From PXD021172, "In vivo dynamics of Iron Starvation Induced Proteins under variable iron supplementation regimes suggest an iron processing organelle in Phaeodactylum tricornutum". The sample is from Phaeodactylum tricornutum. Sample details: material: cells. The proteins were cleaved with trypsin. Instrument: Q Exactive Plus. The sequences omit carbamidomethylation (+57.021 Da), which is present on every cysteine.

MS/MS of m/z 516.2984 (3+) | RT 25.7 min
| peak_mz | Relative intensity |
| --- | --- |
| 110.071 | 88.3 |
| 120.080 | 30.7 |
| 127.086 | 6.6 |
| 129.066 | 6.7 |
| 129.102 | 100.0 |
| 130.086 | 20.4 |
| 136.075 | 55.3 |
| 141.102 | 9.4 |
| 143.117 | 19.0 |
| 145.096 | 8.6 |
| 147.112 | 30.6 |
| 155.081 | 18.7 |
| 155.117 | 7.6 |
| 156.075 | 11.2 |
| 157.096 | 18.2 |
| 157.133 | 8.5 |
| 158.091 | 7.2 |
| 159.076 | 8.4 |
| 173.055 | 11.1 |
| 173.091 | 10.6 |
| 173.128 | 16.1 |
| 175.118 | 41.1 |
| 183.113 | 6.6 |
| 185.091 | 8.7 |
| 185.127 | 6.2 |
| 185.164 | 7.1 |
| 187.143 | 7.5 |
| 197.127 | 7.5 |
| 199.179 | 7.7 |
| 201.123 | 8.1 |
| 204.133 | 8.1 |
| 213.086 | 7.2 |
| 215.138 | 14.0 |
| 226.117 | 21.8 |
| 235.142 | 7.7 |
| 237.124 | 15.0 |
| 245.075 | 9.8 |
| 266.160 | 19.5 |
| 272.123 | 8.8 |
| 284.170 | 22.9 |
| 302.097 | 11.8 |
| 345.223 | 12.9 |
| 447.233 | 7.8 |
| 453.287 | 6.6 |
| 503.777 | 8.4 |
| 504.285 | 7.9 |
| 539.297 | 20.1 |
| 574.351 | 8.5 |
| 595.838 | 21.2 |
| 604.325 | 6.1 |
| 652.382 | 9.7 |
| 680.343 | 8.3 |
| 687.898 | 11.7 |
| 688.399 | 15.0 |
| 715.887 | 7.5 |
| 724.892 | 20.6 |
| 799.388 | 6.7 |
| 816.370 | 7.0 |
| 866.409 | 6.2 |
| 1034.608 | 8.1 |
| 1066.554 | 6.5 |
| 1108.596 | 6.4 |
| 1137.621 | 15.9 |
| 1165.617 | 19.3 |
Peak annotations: y1 = 175.118 | y6 = 680.343 | y8(2+) = 447.233 | y9(2+) = 503.777 | y10(2+) = 539.297 | y11(2+) = 595.838 | y12(2+) = 652.382 | y13(2+) = 687.898 | b2 = 173.091 | y1-NH3 = 158.091 | b2-H2O = 155.081 | b3-H2O = 226.117 | a2 = 145.096 | internal AAE = 272.123 | H immonium = 110.071 | y13(2+) iso1 = 688.399
Rank 1: ATALLALGRPHAAER (99%)
Modifications: none
Molecular formula: C67H115N23O19
Mass error: -0.4 ppm
Explained intensity: 31%
Source protein: Uncharacterized protein (PTTT1_LOCUS416, A0A8J9SWS6)
Order not shown by the fragments: A1-T2, G8-R9, P10-E14